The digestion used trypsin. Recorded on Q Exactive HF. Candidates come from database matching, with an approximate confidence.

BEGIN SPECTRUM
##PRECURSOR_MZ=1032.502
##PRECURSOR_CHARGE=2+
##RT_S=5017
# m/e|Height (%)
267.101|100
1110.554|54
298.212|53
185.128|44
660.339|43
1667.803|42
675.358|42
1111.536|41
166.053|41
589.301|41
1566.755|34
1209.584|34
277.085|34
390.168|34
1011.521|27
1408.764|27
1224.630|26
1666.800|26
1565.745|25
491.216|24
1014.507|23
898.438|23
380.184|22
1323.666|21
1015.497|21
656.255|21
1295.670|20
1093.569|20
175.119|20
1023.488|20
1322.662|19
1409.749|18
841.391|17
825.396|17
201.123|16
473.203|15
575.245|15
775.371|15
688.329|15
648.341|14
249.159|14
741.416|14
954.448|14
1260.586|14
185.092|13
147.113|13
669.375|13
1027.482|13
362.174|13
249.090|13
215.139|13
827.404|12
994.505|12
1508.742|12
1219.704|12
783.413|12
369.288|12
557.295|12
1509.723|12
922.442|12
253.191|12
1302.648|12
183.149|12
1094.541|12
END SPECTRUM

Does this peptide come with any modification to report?
Yes, as follows: oxidation on M14 and oxidation on M18.

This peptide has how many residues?
Length: 18 residues.

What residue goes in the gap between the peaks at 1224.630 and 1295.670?
A gap of 71.040 fits alanine (A), residue mass 71.037.

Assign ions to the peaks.
y1 +M[+15.9949] at 166.05 | y2 +T at 267.10 | y3 +L at 380.18 | y5 +M[+15.9949]E at 656.26 | b2 +AL at 185.13 | b6 at 669.38 | b7 +N at 783.41 | b8 +D at 898.44 | b9 +I at 1011.52 | b11 +VN at 1224.63 | b12 +A at 1295.67 | b12++ at 648.34 | b13 +I at 1408.76 | y2-H2O at 249.09 | y3-H2O at 362.17 | y4-H2O at 491.22 | b9-NH3 at 994.51 | b10-NH3 at 1093.57 | b15-NH3 at 1667.80 | internal IM[+15.9949]E at 390.17

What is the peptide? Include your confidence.
  ALKNNQNDIVNAIM[+15.9949]ELTM[+15.9949]: 90%
Probable second peptide in the scan: LALVTGGEIVSTFDAPDMVK, charge 2, m/z 1032.04; its peaks: y1 at 147.11 | b3 at 298.21 | y5 at 589.30 | y6 at 660.34 | b8 at 741.42 | y7 at 775.37 | y9 at 1023.49 | y11 at 1209.58 | y12 at 1322.66 | y15 at 1565.75 | y16 at 1666.80